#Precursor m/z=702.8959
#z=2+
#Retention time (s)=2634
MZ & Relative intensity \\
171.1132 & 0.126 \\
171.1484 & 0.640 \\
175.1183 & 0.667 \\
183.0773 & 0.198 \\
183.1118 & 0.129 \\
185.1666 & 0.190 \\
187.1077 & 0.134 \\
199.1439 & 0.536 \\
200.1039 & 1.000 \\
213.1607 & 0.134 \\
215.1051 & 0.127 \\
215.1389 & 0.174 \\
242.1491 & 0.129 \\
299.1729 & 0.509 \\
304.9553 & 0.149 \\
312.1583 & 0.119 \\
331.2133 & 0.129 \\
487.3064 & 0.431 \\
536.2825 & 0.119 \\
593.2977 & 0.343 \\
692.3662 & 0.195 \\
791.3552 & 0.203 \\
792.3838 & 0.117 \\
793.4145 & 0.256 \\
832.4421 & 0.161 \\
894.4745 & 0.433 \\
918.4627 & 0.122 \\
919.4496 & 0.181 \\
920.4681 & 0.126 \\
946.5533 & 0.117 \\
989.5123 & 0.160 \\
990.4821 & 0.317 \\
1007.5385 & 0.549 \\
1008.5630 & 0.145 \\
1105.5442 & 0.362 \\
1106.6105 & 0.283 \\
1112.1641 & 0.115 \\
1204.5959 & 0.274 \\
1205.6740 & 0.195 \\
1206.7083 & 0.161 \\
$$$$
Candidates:
* AQVVLTTVGPYTR (99%)
PTMs: none | Calculated monoisotopic mass: 1403.7773 Da | Share of listed intensity explained: 58% | Backbone bonds with an ion: 9 of 12 | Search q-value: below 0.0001 | Protein's organism: Mycobacterium tuberculosis | Residues the ladder does not order: A1-Q2, P10-T12
Identified fragments: 200.1039 (b2); 175.1183 (y1); 171.1484 (int VV-CO); 1007.5385 (y9); 199.1439 (int VV); 299.1729 (b3); 894.4745 (y8); 593.2977 (y5); 1106.6105 (y10); 793.4145 (y7); 183.0773 (b2-NH3); 1205.6740 (y11); 692.3662 (y6); 215.1389 (int LT); 536.2825 (y4)

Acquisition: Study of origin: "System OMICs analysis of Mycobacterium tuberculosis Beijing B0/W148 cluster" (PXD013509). Organism of origin: Mycobacterium tuberculosis. Sample details: material: cells; medium: Middlebrook 7H9 with OADC; extract: whole-cell lysate, in-gel trypsin digest. Protein digestion was performed with trypsin. Spectrometer: Q Exactive.